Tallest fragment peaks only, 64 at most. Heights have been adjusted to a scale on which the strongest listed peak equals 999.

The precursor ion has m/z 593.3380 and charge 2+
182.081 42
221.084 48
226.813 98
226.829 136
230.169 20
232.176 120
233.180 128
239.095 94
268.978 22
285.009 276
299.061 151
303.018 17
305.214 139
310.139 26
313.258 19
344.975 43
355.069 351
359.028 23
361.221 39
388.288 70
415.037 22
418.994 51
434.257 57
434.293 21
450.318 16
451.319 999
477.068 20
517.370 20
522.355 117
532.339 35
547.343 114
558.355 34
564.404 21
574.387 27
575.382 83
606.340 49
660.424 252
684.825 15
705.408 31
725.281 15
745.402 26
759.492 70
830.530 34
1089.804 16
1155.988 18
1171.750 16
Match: [TMTpro]-ELIVASSY
Posterior probability: 80%
Annotation: b(3)+ 660.42 | whole tag 305.21 | b(2)+ 547.34 | b(4)+ 759.49 | b(1)+ 434.26 | y(1)+ 182.08 | b(5)+ 830.53

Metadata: Digestion: trypsin. Data acquired on Orbitrap Fusion Lumos.